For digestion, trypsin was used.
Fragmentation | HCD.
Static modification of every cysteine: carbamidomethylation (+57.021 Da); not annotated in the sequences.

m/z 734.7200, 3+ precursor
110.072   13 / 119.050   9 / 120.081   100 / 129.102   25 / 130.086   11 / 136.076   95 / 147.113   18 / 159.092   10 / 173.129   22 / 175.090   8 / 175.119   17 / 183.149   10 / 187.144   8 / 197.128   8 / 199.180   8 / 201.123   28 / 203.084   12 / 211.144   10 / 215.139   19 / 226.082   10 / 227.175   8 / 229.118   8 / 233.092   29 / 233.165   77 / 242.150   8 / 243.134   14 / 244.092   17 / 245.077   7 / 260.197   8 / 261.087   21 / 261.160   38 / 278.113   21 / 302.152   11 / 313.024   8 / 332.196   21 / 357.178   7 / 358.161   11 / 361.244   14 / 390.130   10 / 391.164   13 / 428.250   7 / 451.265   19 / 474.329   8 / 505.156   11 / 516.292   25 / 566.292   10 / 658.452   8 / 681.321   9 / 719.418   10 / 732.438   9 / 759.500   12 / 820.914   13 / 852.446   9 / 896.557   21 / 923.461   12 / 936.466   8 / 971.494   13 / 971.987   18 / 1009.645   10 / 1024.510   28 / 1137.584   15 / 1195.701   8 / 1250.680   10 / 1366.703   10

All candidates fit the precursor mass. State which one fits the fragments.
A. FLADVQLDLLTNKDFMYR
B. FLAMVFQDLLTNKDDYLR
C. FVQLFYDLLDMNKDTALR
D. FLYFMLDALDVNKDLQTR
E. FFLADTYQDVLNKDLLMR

Choose B, FLAMVFQDLLTNKDDYLR.

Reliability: 90%
Fragment assignments:
m/z 120.081: imm F
m/z 136.076: imm Y
m/z 233.165: a2
m/z 261.160: b2
m/z 1024.510: y8
m/z 201.123: internal DL-CO
m/z 332.196: b3
m/z 215.139: internal LT
m/z 451.265: y3
m/z 971.987: y16++ isotope
m/z 175.119: y1
m/z 244.092: internal QD
m/z 1137.584: y9
m/z 391.164: internal FQD
m/z 971.494: y16++
m/z 820.914: y13++
m/z 923.461: y7
m/z 203.084: internal AM
m/z 302.152: internal AMV
m/z 566.292: y4
m/z 1250.680: y10
m/z 681.321: y5
m/z 197.128: internal LT-H2O
m/z 199.180: internal LL-CO
m/z 229.118: internal DL
m/z 187.144: internal LT-CO
m/z 175.090: internal AM-CO
m/z 227.175: internal LL
m/z 357.178: internal QDL
Probably mixed in: YNEDLELEDAIHTAILTLK/3 at m/z 734.38, with y1 147.113, y2 260.197, b2 278.113, y3 361.244, y4 474.329, y6 658.452, y7 759.500, y8 896.557, y9 1009.645, y11 1195.701